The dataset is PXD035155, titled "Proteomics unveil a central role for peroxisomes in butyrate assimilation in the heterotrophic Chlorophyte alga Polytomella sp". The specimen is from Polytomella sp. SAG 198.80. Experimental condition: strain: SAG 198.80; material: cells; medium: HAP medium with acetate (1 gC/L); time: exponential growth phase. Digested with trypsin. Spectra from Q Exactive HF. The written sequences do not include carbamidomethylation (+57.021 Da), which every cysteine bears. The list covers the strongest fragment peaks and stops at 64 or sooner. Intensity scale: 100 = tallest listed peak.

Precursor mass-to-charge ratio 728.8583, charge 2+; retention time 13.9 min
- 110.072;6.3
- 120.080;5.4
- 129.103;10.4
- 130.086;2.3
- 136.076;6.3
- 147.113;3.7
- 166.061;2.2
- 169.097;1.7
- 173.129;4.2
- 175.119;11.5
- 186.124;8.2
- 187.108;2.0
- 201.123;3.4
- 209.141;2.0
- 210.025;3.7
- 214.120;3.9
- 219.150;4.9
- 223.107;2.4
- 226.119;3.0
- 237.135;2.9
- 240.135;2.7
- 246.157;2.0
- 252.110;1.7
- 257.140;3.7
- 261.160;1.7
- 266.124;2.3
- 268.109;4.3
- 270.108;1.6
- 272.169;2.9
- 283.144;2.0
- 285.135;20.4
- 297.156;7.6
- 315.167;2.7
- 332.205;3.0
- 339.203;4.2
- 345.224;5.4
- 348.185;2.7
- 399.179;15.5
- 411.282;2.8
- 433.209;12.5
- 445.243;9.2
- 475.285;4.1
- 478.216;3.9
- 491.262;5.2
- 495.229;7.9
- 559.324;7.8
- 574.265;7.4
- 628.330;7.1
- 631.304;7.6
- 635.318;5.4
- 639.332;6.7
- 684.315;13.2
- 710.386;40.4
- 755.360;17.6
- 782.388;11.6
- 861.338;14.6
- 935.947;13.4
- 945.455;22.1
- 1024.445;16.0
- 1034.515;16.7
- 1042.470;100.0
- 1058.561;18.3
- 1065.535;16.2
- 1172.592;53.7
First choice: FHNIYGPHGTWK (0.99)
PTMs: none | Precursor mass error: -1.9 ppm | Explained intensity: 32% | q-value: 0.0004 | Protein match: NAD-dependent epimerase/dehydratase domain-containing protein (PPAR00522_LOCUS17424, A0A7S0VEM3) | Residues: 209-220
Assignments: y1 +K 147.113, y4 +GTW 491.262, y5 +H 628.330, y7 +GP 782.388, y8 +Y 945.455, y9 +I 1058.561, y10 +N 1172.592, b2 +FH 285.135, b3 +N 399.179, y1-H2O 129.103, y1-NH3 130.086, b4-NH3 495.229, a2 257.140, H immonium 110.072, F immonium 120.080, Y immonium 136.076